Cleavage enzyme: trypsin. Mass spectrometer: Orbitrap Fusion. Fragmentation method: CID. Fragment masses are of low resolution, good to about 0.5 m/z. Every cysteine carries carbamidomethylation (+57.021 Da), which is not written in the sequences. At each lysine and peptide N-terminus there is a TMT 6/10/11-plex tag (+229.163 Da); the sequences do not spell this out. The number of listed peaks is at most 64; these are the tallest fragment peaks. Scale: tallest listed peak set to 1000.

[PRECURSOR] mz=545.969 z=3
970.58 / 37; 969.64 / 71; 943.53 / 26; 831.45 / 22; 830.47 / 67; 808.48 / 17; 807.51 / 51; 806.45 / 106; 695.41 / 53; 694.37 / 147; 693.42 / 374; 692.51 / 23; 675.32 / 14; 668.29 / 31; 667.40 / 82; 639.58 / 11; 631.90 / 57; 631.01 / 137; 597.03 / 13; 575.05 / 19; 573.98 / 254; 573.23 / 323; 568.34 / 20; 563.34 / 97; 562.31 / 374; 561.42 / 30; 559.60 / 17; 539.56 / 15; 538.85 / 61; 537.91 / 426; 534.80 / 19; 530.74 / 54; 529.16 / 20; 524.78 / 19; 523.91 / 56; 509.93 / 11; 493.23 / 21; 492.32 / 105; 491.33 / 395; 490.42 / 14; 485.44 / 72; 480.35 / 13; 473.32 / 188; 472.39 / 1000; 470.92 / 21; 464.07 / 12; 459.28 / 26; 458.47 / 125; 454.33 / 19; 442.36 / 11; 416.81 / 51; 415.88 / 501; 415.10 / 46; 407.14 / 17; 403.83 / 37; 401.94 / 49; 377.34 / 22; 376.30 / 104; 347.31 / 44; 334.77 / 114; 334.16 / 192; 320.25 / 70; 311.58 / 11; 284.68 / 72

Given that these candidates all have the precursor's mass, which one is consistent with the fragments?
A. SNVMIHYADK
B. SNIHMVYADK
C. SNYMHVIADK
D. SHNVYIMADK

Choice D, SHNVYIMADK.

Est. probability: 0.99
Fragment annotation: b3++ (284.68), b4++ (334.16), y4++ (347.31), y1 (376.30), y1 iso1 (377.34), y5++ (403.83), b5++ (415.88), b6++ (472.39), y6++ (485.44), y2 (491.33), y2 iso1 (492.32), b7++ (537.91), y3 (562.31), y3 iso1 (563.34), b3 (568.34), b8++ (573.23), b9++ (631.01), b4 (667.40), b4 iso1 (668.29), y4 (693.42), y4 iso1 (694.37), y5 (806.45), y5 iso1 (807.51), b5 (830.47), b5 iso1 (831.45), b6 (943.53), y6 (969.64), y6 iso1 (970.58)